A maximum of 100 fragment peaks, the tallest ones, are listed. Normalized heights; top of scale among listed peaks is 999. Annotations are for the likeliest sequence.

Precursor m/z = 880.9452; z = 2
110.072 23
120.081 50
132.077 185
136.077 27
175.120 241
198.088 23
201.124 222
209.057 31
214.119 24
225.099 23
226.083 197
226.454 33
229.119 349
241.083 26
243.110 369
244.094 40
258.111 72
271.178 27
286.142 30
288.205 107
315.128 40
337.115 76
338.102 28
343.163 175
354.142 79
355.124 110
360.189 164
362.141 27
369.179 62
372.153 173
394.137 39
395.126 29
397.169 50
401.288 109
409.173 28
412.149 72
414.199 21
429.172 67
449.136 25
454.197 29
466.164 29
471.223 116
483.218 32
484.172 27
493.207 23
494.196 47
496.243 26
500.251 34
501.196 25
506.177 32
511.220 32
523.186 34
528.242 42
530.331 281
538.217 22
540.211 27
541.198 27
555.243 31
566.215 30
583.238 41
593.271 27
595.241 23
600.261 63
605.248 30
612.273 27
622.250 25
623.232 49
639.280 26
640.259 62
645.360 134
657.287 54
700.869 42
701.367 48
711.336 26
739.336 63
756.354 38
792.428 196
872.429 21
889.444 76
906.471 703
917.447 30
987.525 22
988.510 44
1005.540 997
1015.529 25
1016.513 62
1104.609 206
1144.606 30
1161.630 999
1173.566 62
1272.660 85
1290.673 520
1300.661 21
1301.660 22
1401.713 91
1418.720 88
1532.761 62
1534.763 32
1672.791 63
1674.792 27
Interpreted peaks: 175.120 = y1 +R, 288.205 = y2 +L, 401.288 = y3 +I, 530.331 = y4 +E, 645.360 = y5 +D, 792.428 = y6 +F, 906.471 = y7 +N, 1005.540 = y8 +V, 1104.609 = y9 +V, 1161.630 = y10 +G, 1290.673 = y11 +E, 1418.720 = y12 +Q, 229.119 = b2 +VE, 343.163 = b3 +N, 471.223 = b4 +Q, 600.261 = b5 +E, 657.287 = b6 +G, 756.354 = b7 +V, 271.178 = y2-NH3, 889.444 = y7-NH3, 987.525 = y8-H2O, 988.510 = y8-NH3, 1144.606 = y10-NH3, 1272.660 = y11-H2O, 1401.713 = y12-NH3, 700.869 = y12-H2O²⁺, 454.197 = b4-NH3, 583.238 = b5-NH3, 639.280 = b6-H2O, 640.259 = b6-NH3, 201.124 = a2, 872.429 = precursor-NH3²⁺, 214.119 = internal VN, 226.083 = internal EN-H2O, 243.110 = internal NQ, 244.094 = internal EN, 258.111 = internal QE, 286.142 = internal EGV, 354.142 = internal ENQ-H2O, 372.153 = internal ENQ, 414.199 = internal QEGV, 429.172 = internal NQEG, 501.196 = internal ENQE, 120.081 = immonium F, 701.367 = y12-H2O²⁺ iso1
Top candidate: VENQEGVVNFDEILR - 0.99
Chemical formula: C76H121N21O27
Calculated mass: 1759.8741 Da
Precursor error: +1.0 ppm
Matched intensity: 76%
Bonds covered: 13 of 14
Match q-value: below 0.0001
Precursor neutral mass: 1759.876 Da

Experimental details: enzyme=trypsin. The fragments were produced by HCD.